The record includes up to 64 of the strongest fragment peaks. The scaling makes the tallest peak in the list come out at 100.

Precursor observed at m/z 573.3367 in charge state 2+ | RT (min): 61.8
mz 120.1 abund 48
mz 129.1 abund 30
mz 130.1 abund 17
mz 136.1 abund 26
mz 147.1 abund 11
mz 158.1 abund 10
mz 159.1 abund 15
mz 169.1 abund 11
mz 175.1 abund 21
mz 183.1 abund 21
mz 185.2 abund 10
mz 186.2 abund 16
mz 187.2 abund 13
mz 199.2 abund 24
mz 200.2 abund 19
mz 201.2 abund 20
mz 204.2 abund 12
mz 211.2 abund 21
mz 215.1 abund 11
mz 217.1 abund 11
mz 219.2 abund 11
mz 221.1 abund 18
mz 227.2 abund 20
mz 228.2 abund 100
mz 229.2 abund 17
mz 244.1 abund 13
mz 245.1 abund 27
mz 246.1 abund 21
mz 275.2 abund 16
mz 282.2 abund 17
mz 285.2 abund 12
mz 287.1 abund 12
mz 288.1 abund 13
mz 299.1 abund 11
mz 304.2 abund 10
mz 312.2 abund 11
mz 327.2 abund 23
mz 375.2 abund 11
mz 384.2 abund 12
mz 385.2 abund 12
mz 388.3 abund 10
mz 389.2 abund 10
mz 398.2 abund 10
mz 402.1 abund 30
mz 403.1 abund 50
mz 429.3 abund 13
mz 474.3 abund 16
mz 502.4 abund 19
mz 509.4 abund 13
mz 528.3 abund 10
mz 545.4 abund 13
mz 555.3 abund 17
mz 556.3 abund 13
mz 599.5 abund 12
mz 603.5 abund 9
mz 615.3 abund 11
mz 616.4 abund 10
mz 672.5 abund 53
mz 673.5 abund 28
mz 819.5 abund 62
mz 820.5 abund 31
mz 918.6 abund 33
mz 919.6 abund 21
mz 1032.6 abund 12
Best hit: LNVFGLNLAGK (99%)
PTMs: none
Formula: C53H88N14O14
Error: -1.4 ppm
Bonds covered: 10 of 10
Protein: Calcium-transporting ATPase (A0A913XKK2)
Organism: Exaiptasia diaphana
Neutral mass: 1144.659 Da
Residues the ladder does not order: none
Peak labels:
- 120.1: imm F
- 129.1: y1-H2O
- 147.1: y1
- 186.2: y2-H2O
- 204.2: y2
- 211.2: b2-NH3
- 228.2: b2
- 275.2: y3
- 299.1: a3
- 327.2: b3
- 388.3: y4
- 474.3: b4
- 502.4: y5
- 615.3: y6
- 672.5: y7
- 673.5: y7 13C
- 819.5: y8
- 820.5: y8 13C
- 918.6: y9
- 919.6: y9 13C
- 1032.6: y10

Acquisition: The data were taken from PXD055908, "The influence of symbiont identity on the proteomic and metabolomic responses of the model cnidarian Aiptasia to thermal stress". In terms of species, the sample is from Exaiptasia diaphana. Recorded for this sample: material: host tissue fraction (symbionts removed). The sample was digested using trypsin. Measured on Orbitrap Fusion Lumos (HCD). Fragment tolerance: 0.5 m/z.